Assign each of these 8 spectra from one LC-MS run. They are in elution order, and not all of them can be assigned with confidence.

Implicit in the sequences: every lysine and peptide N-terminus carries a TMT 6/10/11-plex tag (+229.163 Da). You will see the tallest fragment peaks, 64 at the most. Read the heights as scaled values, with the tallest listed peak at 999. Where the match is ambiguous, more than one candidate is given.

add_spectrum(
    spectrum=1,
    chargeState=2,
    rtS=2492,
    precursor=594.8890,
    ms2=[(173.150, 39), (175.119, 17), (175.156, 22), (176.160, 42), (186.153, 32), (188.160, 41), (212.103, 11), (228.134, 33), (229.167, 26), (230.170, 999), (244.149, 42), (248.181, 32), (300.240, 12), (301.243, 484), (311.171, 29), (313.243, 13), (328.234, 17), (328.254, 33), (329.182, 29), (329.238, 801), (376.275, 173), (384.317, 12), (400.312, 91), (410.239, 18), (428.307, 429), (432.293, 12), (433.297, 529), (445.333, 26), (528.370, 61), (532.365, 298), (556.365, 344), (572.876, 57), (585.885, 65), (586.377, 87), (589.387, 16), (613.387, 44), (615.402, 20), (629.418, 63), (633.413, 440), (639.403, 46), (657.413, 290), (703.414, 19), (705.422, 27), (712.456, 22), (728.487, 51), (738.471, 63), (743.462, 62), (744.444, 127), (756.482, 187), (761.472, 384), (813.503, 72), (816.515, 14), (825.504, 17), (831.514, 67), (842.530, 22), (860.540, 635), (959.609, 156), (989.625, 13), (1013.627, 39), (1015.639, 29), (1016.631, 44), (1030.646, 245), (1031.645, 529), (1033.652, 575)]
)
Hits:
* VVQTVGK - very strong, 99%
Assigned peaks:
230.170: cleaved tag
329.238: b1
860.540: y6
433.297: y2
301.243: a1
633.413: y4
428.307: b2
761.472: y5
556.365: b3
532.365: y3
657.413: b4
756.482: b5
376.275: y1
744.444: y5-NH3
400.312: a2
586.377: p-NH3^2
813.503: b6
585.885: p-H2O^2
738.471: b5-H2O
629.418: a4
743.462: y5-H2O
528.370: a3
728.487: a5
639.403: b4-H2O
228.134: VQ internal
311.171: VQT-H2O internal
329.182: VQT internal
842.530: y6-H2O
615.402: y4-H2O

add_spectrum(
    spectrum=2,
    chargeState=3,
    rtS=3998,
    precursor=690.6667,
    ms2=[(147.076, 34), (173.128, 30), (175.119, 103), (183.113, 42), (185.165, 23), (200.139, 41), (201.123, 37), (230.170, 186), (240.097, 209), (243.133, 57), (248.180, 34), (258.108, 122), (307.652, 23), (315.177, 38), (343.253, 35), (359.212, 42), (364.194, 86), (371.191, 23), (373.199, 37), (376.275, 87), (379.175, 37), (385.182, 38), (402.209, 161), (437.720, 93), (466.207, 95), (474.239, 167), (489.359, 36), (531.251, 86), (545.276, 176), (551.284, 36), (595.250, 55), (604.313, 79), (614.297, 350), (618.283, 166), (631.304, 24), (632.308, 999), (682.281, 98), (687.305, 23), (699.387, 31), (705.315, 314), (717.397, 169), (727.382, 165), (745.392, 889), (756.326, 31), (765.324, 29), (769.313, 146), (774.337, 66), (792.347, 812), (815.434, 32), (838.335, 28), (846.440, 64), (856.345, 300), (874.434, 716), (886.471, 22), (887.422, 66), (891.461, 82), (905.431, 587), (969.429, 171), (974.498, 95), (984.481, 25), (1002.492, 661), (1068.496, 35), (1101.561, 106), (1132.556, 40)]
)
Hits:
* EDASIEQVLSSSESGM[+15.9949]R - very strong, 99%
Assigned peaks:
632.308: b4
745.392: b5
792.347: y8-CH4SO
874.434: b6
1002.492: b7
905.431: y9-CH4SO
614.297: b4-H2O
705.315: y7-CH4SO
856.345: y8
240.097: EQ-H2O internal
230.170: cleaved tag
545.276: b3
969.429: y9
717.397: a5
474.239: b2
618.283: y6-CH4SO
727.382: b5-H2O
402.209: y4-CH4SO
769.313: y7
258.108: EQ internal
1101.561: b8
175.119: y1
682.281: y6
466.207: y4
974.498: a7
531.251: y5-CH4SO
604.313: a4
846.440: a6
243.133: IE internal
595.250: y5
359.212: b1
183.113: SI-H2O internal
1132.556: y11-CH4SO
315.177: y3-CH4SO
201.123: SI internal
379.175: y3
1068.496: y10
173.128: SI-CO internal
838.335: y8-H2O
984.481: b7-H2O
371.191: IEQ internal

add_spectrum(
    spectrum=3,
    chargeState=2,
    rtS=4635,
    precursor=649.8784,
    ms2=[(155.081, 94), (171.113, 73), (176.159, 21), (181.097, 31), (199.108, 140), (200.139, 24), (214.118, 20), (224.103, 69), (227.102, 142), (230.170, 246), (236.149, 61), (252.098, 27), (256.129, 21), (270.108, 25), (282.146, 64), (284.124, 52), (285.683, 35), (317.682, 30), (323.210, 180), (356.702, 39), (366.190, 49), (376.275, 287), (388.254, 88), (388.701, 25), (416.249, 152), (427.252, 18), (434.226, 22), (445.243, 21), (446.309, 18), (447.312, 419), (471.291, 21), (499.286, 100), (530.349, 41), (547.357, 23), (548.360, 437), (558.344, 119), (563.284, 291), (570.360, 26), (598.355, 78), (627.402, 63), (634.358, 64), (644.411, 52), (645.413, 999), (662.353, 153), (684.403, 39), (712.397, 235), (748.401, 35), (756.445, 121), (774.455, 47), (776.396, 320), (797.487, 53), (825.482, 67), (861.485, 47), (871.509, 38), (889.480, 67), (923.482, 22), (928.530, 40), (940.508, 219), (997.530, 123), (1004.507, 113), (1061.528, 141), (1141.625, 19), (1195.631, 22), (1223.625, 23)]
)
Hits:
* DGNFFLK - very weak, 35%
Assigned peaks:
376.275: y1
230.170: cleaved tag
923.482: b6

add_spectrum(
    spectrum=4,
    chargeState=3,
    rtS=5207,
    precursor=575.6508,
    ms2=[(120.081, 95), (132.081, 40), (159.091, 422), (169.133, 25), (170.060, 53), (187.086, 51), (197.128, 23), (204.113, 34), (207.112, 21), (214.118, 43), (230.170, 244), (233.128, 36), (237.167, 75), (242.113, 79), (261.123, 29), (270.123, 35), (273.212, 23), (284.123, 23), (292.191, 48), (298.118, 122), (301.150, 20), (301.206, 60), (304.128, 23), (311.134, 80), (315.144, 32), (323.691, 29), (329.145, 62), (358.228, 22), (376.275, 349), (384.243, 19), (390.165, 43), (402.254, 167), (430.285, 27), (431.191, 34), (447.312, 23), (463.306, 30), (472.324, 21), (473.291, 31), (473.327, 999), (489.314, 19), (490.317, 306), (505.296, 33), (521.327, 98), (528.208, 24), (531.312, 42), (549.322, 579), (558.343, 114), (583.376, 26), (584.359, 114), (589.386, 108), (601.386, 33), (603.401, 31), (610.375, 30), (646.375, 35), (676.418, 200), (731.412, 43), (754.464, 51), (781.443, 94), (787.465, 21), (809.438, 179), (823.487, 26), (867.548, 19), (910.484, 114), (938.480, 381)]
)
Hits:
* ATFPYEWQPK - very strong, 99%
Assigned peaks:
473.327: y2
549.322: b3
159.091: imm(W)
938.480: b6
376.275: y1
230.170: cleaved tag
809.438: b5
402.254: b2
910.484: a6
584.359: y3-NH3
521.327: a3
120.081: imm(F)
781.443: a5
237.167: y2^2
301.206: b1
390.165: PYE internal
531.312: b3-H2O
233.128: PY-CO internal
646.375: b4
601.386: y3
315.144: WQ internal
261.123: PY internal
583.376: y3-H2O
273.212: a1
787.465: y4
384.243: b2-H2O

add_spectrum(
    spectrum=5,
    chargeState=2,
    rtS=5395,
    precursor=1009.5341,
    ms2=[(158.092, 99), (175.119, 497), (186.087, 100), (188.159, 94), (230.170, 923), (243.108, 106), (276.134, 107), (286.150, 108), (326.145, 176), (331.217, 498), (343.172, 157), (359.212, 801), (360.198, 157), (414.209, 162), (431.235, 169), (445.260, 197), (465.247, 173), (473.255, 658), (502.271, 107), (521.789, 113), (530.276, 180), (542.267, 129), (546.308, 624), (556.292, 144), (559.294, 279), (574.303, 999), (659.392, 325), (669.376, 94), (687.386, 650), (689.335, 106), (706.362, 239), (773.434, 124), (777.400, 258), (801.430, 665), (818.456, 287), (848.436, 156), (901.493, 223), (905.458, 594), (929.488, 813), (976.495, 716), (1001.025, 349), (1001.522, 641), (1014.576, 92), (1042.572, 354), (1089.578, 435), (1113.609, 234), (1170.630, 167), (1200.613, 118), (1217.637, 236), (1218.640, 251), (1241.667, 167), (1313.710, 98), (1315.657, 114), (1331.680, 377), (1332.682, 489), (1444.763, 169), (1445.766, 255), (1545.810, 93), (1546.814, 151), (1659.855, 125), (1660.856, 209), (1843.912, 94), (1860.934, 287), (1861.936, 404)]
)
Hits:
* ENTLNQLAGAAFGAAGQR - very strong, 99%
Assigned peaks:
574.303: b3
230.170: cleaved tag
929.488: b6
359.212: b1
976.495: y11
801.430: b5
473.255: b2
687.386: b4
1001.522: p-NH3^2 M+1
546.308: a3
905.458: y10
331.217: a1
175.119: y1
1332.682: y14 M+1
1089.578: y12
1331.680: y14
1042.572: b7
1001.025: p-NH3^2
659.392: a4
559.294: y6
777.400: y8
1445.766: y15 M+1
1218.640: y13 M+1
706.362: y7
1217.637: y13
1113.609: b8
901.493: a6
1660.856: y17 M+1
445.260: a2
431.235: y4
1444.763: y15
1170.630: b9
1241.667: b10
414.209: y4-NH3
360.198: y3
343.172: y3-NH3
848.436: y9
1546.814: y16 M+1
556.292: b3-H2O
542.267: y6-NH3
1659.855: y17
773.434: a5
1200.613: y13-NH3
286.150: y2-NH3
502.271: y5
276.134: AFG internal
243.108: NQ internal
689.335: y7-NH3
186.087: GQ internal
158.092: y1-NH3
669.376: b4-H2O
1545.810: y16
1014.576: a7

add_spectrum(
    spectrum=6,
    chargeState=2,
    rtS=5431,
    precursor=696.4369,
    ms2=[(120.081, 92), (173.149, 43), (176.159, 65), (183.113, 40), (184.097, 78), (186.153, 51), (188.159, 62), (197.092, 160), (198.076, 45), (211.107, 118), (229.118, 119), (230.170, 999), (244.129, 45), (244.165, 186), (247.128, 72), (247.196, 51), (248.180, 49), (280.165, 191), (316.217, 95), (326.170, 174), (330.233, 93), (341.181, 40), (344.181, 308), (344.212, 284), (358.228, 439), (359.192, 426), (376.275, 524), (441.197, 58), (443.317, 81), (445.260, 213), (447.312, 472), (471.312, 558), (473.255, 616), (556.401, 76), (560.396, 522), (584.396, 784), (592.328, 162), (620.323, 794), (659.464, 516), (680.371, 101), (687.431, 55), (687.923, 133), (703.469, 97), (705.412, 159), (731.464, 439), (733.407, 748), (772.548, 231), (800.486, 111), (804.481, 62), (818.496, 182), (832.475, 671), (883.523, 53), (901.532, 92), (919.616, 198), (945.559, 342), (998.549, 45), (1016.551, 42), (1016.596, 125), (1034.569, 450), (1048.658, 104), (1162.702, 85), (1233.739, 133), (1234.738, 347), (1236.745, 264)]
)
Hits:
* NEFIVLAK - very strong, 99%
Assigned peaks:
230.170: cleaved tag
620.323: b3
733.407: b4
832.475: b5
473.255: b2
376.275: y1
560.396: y3
659.464: y4
447.312: y2
945.559: b6
344.212: b1
772.548: y5
445.260: a2
919.616: y6
592.328: a3
705.412: a4
687.923: p-NH3^2
1016.596: b7
1048.658: y7
316.217: a1
330.233: y4^2
120.081: imm(F)
804.481: a5
687.431: p-H2O^2

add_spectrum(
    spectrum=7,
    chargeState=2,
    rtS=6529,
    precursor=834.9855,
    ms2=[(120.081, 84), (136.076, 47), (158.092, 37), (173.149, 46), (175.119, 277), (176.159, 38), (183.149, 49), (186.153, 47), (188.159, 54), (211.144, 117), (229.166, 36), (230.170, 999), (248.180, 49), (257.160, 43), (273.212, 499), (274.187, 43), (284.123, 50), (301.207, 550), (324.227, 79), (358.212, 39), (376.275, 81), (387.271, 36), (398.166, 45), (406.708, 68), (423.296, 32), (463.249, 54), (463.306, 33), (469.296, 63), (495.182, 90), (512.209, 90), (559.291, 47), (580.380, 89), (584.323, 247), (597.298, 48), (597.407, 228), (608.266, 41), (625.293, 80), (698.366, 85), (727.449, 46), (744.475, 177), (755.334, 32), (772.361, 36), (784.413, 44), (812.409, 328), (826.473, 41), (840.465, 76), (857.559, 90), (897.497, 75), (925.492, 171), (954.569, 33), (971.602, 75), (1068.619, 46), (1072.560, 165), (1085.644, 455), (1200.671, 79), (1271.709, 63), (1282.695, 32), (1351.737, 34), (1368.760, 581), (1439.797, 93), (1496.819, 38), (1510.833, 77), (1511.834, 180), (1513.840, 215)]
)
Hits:
* APADNNIFPLIVR - very strong, 99%
Assigned peaks:
230.170: cleaved tag
1368.760: y12
301.207: b1
273.212: a1
1085.644: y9
812.409: b6
175.119: y1
584.323: b4
597.407: y5
744.475: y6
925.492: b7
1072.560: b8
211.144: PL internal
512.209: PADNN internal
857.559: y7
580.380: y5-NH3
698.366: b5
120.081: imm(F)
625.293: PADNNI internal
1200.671: y10
324.227: PLI internal
897.497: a7
971.602: y8
469.296: b3
1271.709: y11
284.123: PAD internal
183.149: PL-CO internal
1068.619: y9-NH3
727.449: y6-NH3
398.166: PADN internal
784.413: a6
257.160: y2-NH3
274.187: y2
826.473: p-NH3^2
358.212: IFP internal
158.092: y1-NH3
387.271: y3
1351.737: y12-NH3
954.569: y8-NH3
1282.695: b10
423.296: PLIV internal

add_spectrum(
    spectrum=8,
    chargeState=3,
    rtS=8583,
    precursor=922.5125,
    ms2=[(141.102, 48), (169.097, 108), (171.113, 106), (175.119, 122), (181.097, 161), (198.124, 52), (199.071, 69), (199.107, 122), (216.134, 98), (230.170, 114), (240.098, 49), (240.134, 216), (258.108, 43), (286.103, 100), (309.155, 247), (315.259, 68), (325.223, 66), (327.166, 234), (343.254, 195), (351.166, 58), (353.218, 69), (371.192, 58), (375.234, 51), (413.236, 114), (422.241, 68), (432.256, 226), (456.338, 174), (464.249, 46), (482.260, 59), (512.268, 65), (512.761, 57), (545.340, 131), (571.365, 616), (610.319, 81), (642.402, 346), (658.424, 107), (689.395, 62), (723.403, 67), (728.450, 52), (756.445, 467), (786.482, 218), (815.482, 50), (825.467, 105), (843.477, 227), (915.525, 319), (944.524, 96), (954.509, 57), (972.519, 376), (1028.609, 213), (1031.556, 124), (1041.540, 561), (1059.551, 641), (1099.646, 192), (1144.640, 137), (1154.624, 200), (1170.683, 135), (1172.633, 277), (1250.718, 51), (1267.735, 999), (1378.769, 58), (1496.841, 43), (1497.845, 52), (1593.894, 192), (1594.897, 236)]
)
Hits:
* LLDANSESLPTQPAAIEQLLGSLR - very strong, 99%
Assigned peaks:
1267.735: y12
1059.551: b8
571.365: b3
1041.540: b8-H2O
756.445: b5
972.519: b7
642.402: b4
915.525: y8
1172.633: b9
309.155: PTQ-H2O internal
1594.897: y15 M+1
327.166: PTQ internal
843.477: b6
432.256: y4
786.482: y7
240.134: PAA internal
1028.609: y9
1154.624: b9-H2O
343.254: b1
1593.894: y15
1099.646: y10
456.338: b2
181.097: PT-H2O internal
1144.640: a9
1170.683: y11
545.340: y5
1031.556: a8
175.119: y1
199.107: PT internal
230.170: cleaved tag
169.097: PA internal
658.424: y6
171.113: LG internal
825.467: b6-H2O
944.524: a7
610.319: PAAIEQ internal
353.218: PAAI internal
315.259: a1
689.395: y13-H2O^2
482.260: PAAIE internal
371.192: IEQ internal
1378.769: y13-NH3
954.509: b7-H2O
728.450: a5
1497.845: y14 M+1
375.234: y3
1250.718: y12-NH3
815.482: a6
240.098: EQ-H2O internal
141.102: PA-CO internal
1496.841: y14
258.108: EQ internal

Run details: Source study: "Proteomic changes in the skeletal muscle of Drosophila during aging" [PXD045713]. The sample was taken from Drosophila melanogaster. Recorded for this sample: run type: fraction series; strain: w1118; material: thorax (skeletal muscle), male; mixed conditions: age 1 week and 8 weeks; fraction: 1. The protease here was trypsin. The instrument in this experiment was Orbitrap Fusion; ions were fragmented by HCD.